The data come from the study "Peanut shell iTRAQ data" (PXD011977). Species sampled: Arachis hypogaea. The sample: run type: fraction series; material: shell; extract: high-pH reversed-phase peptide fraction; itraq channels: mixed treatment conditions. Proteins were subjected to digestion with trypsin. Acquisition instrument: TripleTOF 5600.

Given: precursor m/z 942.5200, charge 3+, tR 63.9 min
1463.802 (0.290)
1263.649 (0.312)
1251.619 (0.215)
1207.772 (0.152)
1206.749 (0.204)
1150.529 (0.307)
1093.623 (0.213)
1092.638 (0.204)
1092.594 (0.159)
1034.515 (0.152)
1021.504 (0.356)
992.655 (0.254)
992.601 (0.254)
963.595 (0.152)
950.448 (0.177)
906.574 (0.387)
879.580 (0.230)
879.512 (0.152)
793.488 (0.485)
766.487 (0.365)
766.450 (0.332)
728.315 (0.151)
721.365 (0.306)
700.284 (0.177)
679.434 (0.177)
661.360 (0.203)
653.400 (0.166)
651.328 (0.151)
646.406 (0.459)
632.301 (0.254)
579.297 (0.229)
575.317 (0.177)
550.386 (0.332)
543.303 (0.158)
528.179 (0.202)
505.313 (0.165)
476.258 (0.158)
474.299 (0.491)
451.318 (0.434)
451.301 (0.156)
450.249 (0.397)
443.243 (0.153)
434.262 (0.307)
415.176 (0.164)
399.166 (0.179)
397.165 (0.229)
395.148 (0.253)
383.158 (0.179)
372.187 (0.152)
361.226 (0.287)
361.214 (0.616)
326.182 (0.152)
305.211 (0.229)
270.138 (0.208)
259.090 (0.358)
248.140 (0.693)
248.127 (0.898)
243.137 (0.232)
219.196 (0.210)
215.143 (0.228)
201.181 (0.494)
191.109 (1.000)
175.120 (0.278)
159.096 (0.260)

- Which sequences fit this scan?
  (+304.21)-EVLFLGELEEVLEATQAAEFQR
Assignment confidence: very high

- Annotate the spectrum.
  175.120 y1
434.262 b1
450.249 y3
579.297 y4
646.406 b3
721.365 y6
793.488 b4
906.574 b5
963.595 b6
1021.504 y9
1092.638 b7
1150.529 y10
1263.649 y11
1463.802 b10

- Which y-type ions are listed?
  y1, y3, y4, y6, y9, y10 and y11.